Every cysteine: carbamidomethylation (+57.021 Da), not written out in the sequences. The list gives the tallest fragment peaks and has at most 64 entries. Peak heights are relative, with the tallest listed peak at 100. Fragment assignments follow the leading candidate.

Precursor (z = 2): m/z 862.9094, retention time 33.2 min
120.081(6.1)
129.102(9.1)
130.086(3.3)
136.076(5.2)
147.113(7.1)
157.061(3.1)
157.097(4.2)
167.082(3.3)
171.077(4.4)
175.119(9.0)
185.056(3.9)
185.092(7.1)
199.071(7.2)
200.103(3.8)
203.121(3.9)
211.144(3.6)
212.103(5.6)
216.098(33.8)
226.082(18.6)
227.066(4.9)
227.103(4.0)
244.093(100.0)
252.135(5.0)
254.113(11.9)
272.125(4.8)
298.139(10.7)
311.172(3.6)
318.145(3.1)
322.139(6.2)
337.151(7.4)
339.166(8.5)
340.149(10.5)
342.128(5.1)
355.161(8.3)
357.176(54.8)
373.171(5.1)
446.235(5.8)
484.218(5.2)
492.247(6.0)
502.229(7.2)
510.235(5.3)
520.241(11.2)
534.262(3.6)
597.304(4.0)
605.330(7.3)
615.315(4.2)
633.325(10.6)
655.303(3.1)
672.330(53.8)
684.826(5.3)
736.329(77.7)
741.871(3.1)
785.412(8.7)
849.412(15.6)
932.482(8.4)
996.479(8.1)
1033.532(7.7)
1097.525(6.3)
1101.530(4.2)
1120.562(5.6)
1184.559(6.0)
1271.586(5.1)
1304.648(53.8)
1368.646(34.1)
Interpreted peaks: y(1) (175.119), y(4) (510.235), y(6) (736.329), y(7) (849.412), y(8) (996.479), y(9) (1097.525), y(10) (1184.559), y(11) (1271.586), y(12) (1368.646), y(12)++ (684.826), b(2) (244.093), b(3) (357.176), y(4)-CH4SO (446.235), y(6)-CH4SO (672.330), y(7)-CH4SO (785.412), y(8)-CH4SO (932.482), y(9)-CH4SO (1033.532), y(10)-CH4SO (1120.562), y(12)-CH4SO (1304.648), b(2)-H2O (226.082), b(2)-NH3 (227.066), b(3)-H2O (339.166), b(3)-NH3 (340.149), a(2) (216.098), internal PS-CO (157.097), internal PS-H2O (167.082), internal PS (185.092), internal LP (211.144), internal PE (227.103), internal PSS-H2O (254.113), internal PSS (272.125), internal PSST (373.171), internal PSSTF (520.241), internal PSSTFI (633.325), F immonium (120.081)
Call: NELPSSTFIPETSM[Oxidation]R (confidence 99%)
Modified residues: oxidation on M14
Monoisotopic mass: 1723.8087 Da
Protein match: Probable HTH-type transcriptional regulator LeuO (leuO, B6EMM9)
Measured neutral mass: 1723.804 Da

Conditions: The sample was taken from Aliivibrio salmonicida LFI1238. Experimental condition: strain: LFI1238; medium: minimal medium with 1% beta-chitin as sole carbon source; time: mid-exponential phase. Peptides were generated by digestion with trypsin. Mass spectrometer Q Exactive, fragmentation HCD.